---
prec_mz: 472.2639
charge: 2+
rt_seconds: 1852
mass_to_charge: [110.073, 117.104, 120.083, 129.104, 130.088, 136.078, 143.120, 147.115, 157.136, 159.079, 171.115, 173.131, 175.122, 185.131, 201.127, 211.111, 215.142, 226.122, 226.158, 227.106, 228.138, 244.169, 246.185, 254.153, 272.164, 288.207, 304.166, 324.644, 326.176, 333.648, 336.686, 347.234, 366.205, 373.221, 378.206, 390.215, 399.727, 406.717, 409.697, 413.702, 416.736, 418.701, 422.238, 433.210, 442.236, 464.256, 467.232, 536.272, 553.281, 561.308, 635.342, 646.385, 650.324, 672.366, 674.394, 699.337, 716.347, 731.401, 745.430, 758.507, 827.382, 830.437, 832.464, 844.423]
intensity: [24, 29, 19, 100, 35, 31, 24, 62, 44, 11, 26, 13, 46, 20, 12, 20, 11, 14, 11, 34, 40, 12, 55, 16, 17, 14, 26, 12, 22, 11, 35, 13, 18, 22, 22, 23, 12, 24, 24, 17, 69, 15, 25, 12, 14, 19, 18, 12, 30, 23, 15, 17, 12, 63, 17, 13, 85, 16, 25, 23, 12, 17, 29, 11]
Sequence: LGTPEEVAK
Certainty: 95%
Modified residues: none
Molecular formula: C41H70N10O15
Monoisotopic mass: 942.5022 Da
Matched intensity: 29%
Backbone bonds with an ion: 4 of 8
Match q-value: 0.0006
Identified fragments:
147.115  y1
672.366  y6
336.686  y6²⁺
830.437  y8
171.115  b2
272.164  b3
129.104  y1-H2O
130.088  y1-NH3
201.127  y2-NH3
378.206  y7-H2O²⁺
406.717  y8-H2O²⁺
254.153  b3-H2O
143.120  a2
244.169  a3

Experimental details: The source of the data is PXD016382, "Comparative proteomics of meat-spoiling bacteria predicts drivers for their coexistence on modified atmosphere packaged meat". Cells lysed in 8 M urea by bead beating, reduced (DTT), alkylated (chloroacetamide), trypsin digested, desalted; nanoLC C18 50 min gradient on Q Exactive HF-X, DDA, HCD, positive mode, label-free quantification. Conditions of this sample: material: bacterial cells; medium: meat simulation medium; time: exponential growth phase. Digestion: trypsin. Instrument used: Q Exactive HF-X. Fragmentation used: HCD.